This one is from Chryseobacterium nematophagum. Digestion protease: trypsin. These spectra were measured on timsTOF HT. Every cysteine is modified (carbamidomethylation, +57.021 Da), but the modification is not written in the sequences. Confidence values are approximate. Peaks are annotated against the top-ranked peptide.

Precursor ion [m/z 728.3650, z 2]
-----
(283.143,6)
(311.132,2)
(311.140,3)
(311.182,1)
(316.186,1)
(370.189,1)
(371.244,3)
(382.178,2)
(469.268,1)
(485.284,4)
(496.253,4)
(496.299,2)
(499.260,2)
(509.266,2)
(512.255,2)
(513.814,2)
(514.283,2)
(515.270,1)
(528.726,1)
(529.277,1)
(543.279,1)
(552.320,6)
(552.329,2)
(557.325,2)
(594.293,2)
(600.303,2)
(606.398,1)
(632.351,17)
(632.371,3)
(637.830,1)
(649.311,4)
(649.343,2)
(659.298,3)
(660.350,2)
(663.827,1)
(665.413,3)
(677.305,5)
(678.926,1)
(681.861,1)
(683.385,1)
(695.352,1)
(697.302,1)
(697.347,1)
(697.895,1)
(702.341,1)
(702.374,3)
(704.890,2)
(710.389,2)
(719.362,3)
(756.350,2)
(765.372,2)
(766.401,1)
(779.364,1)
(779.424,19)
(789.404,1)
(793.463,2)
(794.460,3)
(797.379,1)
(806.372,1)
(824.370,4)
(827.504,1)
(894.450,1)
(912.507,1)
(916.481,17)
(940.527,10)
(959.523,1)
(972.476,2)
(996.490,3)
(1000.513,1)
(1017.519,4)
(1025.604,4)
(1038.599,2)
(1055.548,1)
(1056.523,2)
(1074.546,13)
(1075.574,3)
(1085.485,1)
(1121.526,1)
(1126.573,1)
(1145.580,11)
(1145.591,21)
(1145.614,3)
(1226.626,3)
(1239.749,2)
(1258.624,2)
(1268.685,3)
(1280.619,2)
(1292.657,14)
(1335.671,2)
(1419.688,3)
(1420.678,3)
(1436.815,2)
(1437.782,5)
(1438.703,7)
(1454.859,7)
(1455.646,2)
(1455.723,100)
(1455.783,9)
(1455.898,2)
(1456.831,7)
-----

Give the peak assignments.
371.244 (y3 +PVR) | 485.284 (y4 +N) | 632.351 (y5 +F) | 779.424 (y6 +F) | 916.481 (y7 +H) | 1017.519 (y8 +T) | 509.266 (y8^2+) | 1074.546 (y9 +G) | 1145.580 (y10 +A) | 1292.657 (y11 +F) | 311.140 (b2 +YF) | 382.178 (b3 +A) | 677.305 (b6 +GTH) | 824.370 (b7 +F) | 1085.485 (b9 +FN) | 1000.513 (y8-17) | 1056.523 (y9-18) | 637.830 (y11-18^2+) | 659.298 (b6-18) | 806.372 (b7-18) | 283.143 (a2) | 649.311 (a6) | 719.362 (p-18^2+) | 1455.723 (p)

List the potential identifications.
YFAGTHFFNPVR (99%)

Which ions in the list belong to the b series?
b2, b3, b6, b7 and b9.